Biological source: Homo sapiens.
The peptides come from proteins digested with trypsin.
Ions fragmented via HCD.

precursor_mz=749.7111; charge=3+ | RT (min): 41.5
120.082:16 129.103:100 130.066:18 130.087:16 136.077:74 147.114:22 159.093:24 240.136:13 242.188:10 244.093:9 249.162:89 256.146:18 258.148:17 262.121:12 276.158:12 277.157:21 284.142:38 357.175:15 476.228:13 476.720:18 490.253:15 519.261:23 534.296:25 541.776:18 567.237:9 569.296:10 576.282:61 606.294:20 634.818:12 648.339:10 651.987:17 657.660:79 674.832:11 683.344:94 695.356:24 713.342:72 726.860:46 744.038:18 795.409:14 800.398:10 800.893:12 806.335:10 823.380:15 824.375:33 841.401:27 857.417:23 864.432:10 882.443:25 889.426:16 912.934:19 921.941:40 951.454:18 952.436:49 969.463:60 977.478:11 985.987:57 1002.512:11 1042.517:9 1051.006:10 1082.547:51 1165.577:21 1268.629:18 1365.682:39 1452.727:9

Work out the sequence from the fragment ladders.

A neutral mass of 2246.111 Da follows from the precursor at m/z 749.7111 with charge 3+.

y ions: C-terminus first, starting mass water plus a proton (19.018):
y1 147.114: +128.096 = K
y2 276.158: +129.044 = E
y4 519.261: +243.103 = tentatively D + K, or D + Q, or E + N, or G + W, order unknown
y5 576.282: +57.021 = G
y6 713.342: +137.060 = H
y7 841.401: +128.059 = Q
y8 969.463: +128.062 = Q
y9 1082.547: +113.084 = L/I
y10 1268.629: +186.082 = W
y11 1365.682: +97.053 = P
y12 1452.727: +87.045 = S
Remainder from the last y ion to MH+: 794.39 = an open gap

We read the b series from the N-terminus, starting from a proton (1.007):
b2 277.157: +276.150 = tentatively L/I + Y, order unknown
b4 534.296: +257.139 = tentatively E + K, or R + T, order unknown
b5 648.339: +114.043 = N
b6 795.409: +147.070 = F
b7 882.443: +87.034 = S
b9 1165.577: +283.134 = tentatively P + W, order unknown

These singly charged ions give only part of the sequence: (276.150 Da)(257.139 Da)NFSPWLQQHG(243.103 Da)EK. Mass does not tell L from I, so L stands for either.

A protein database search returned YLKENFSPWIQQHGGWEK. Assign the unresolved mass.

Gap 276.150 -> YL (276.147)
Gap 257.139 -> KE (257.138)
Gap 243.103 -> GW (243.101)
Its calculated mass is 2246.091 Da, and the precursor gives 2246.111.

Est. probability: 0.99
Interpreted peaks: immonium F at 120.08, y(1)-H2O at 129.10, y(1)-NH3 at 130.09, immonium Y at 136.08, y(1) at 147.11, immonium W at 159.09, int LK at 242.19, int EN at 244.09, a(2) at 249.16, int PW-CO at 256.15, y(2)-H2O at 258.15, int NF at 262.12, y(2) at 276.16, b(2) at 277.16, int PW at 284.14, y(6)++ at 357.18, y(8)-H2O++ at 476.23, y(8)-NH3++ at 476.72, b(8)++ at 490.25, y(4) at 519.26, b(4) at 534.30, y(9)++ at 541.78, y(5) at 576.28, y(10)++ at 634.82, b(5) at 648.34, y(16)+++ at 657.66, y(11)-NH3++ at 674.83, y(11)++ at 683.34, b(11)-NH3++ at 695.36, y(6) at 713.34, y(12)++ at 726.86, prec-NH3+++ at 744.04, b(6) at 795.41, y(13)++ at 800.40, y(13)++ iso1 at 800.89, y(7)-NH3 at 824.38, y(7) at 841.40, y(14)++ at 857.42, b(7)-H2O at 864.43, b(7) at 882.44, y(15)-H2O++ at 912.93, y(15)++ at 921.94, y(8)-H2O at 951.45, y(8)-NH3 at 952.44, y(8) at 969.46, b(16)-H2O++ at 977.48, y(16)++ at 985.99, b(17)++ at 1051.01, y(9) at 1082.55, b(9) at 1165.58, y(10) at 1268.63, y(11) at 1365.68, y(12) at 1452.73